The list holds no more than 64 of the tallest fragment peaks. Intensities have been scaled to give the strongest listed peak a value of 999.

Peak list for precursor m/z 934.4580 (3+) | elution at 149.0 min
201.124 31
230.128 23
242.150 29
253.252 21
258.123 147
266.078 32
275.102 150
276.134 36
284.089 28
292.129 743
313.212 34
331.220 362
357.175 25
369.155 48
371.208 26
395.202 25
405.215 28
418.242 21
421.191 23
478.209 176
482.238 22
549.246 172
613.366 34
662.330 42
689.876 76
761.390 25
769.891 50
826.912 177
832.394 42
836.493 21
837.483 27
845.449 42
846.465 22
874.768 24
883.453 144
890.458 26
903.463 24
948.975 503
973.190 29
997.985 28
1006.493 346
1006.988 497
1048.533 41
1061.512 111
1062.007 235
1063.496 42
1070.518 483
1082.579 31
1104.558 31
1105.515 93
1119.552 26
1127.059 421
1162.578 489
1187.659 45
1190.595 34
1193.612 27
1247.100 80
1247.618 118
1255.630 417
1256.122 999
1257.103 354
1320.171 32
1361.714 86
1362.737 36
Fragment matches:
331.22  y2
418.24  y6(2+)
689.88  y11(2+)
769.89  y12(2+)
826.91  y13(2+)
883.45  y14(2+)
948.98  y15(2+)
1006.49  y16(2+)
1070.52  y17(2+)
1127.06  y18(2+)
1162.58  y19(2+)
292.13  b2
478.21  b3
549.25  b4
662.33  b5
313.21  y2-18
1361.71  y11-17
997.99  y16-17(2+)
1061.51  y17-18(2+)
1062.01  y17-17(2+)
1247.10  y20-17(2+)
275.10  b2-17
230.13  int. WA-28
242.15  int. LQ
258.12  int. WA
357.18  int. LQD
371.21  int. WAL
1006.99  y16(2+) isotope
Peptide call: YQWALQDMINC[Carbamidomethyl]PGFLEYLLDRR (confident, 99%)
Mods: carbamidomethylation on C11 | Monoisotopic mass: 2800.3465 Da | Error: +2.0 ppm | Intensity explained: 66% | Bonds covered: 12 of 21 | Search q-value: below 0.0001 | Residues the ladder does not order: Y1-Q2, P12-E16, Y17-D20

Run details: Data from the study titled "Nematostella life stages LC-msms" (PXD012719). In terms of species, the sample is from Nematostella vectensis. Protease used: trypsin. Fragmentation by HCD; spectra measured on Q Exactive.